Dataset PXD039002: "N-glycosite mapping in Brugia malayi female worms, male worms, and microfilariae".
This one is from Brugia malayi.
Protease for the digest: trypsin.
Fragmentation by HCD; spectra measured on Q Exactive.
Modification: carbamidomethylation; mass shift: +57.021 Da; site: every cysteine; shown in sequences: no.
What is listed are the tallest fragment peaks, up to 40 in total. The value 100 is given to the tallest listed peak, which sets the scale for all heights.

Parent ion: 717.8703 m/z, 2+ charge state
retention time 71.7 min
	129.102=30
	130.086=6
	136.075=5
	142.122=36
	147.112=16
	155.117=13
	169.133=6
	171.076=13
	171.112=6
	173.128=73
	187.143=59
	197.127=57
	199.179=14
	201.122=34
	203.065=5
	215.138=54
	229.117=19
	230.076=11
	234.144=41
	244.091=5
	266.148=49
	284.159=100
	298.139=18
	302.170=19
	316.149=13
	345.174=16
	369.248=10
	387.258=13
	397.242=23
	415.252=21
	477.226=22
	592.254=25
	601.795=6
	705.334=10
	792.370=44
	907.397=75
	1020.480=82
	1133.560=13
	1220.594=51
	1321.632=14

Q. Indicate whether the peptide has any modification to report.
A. No, none to report.

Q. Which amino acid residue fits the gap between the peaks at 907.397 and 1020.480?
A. Gap 113.083: leucine or isoleucine (L/I), residue mass 113.084.

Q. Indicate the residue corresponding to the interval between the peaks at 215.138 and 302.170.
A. They sit 87.032 apart, and that matches serine (S) (residue mass 87.032).

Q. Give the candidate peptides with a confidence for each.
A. {"ITSIIDSIDNESK": "99%"}

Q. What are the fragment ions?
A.
y1 147.112
y2 234.144
y4 477.226
y5 592.254
y6 705.334
y7 792.370
y8 907.397
y9 1020.480
y10 1133.560
y11 1220.594
y12 1321.632
b2 215.138
b3 302.170
b4 415.252
y1-H2O 129.102
y1-NH3 130.086
y3-H2O 345.174
y11-H2O 2+ 601.795
b2-H2O 197.127
b3-H2O 284.159
b4-H2O 397.242
a2 187.143
a4 387.258
int SI-CO 173.128
int SI 201.122
int DS 203.065
int ID 229.117
int DN 230.076
int NE 244.091
int IDS-H2O 298.139
int IDS 316.149

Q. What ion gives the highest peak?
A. The annotation at m/z 284.159 is b3-H2O, which stands for the first 3 residues (ITS), charge 1+ after loss of water.

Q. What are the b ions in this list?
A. b2, b3 and b4.

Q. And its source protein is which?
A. Polyprotein allergen nematode domain-containing protein (Bma-npa-1, A0A4E9FPK7), residues 3221 to 3233.